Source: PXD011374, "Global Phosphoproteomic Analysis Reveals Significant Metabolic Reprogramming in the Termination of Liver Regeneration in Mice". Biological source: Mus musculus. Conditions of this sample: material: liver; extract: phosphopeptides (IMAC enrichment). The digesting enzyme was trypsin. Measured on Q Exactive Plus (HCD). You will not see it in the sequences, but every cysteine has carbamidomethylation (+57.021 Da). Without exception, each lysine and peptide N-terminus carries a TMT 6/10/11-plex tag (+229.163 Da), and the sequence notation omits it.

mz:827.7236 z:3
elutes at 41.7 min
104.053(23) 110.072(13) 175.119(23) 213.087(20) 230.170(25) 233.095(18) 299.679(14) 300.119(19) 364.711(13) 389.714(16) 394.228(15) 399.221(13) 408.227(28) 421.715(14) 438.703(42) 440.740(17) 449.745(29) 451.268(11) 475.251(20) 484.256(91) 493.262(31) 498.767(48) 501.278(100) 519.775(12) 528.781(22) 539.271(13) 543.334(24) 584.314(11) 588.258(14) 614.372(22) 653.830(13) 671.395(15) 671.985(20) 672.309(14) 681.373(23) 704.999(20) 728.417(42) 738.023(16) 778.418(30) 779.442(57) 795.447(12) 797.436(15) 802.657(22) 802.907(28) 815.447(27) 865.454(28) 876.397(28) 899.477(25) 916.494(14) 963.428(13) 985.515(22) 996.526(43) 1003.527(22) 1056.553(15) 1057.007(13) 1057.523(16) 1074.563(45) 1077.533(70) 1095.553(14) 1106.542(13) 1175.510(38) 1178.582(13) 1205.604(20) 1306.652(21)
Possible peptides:
1. ALEAGGSTSAMTPDSPPT[Phospho]PTQR (firm, 99%)
Modified residues: phosphorylation on T18 | Elemental formula: C97[13C]4H167N27[15N]O40PS | Error: +1.3 ppm | Share of listed intensity explained: 61% | Backbone bonds with an ion: 14 of 21 | Protein's organism: Mus musculus
Matched peaks: imm M 104.053, y1 175.119, PD internal 213.087, intact tag 230.170, MT internal 233.095, PDS internal 300.119, y7-98^2+ 389.714, y7^2+ 438.703, y4-17 484.256, y4 501.278, y10-98^2+ 539.271, b3 543.334, y5-98 584.314, y10^2+ 588.258, b4 614.372, b5 671.395, y6-98 681.373, b6 728.417, y7-98 778.418, b7-18 797.436, b7 815.447, y8-98 865.454, y7 876.397, b8 916.494, y8 963.428, b9-18 985.515, b9 1003.527, b10-18 1056.553, b10 1074.563, y10-98 1077.533, y10 1175.510, y11-98 1178.582, b11 1205.604, b12 1306.652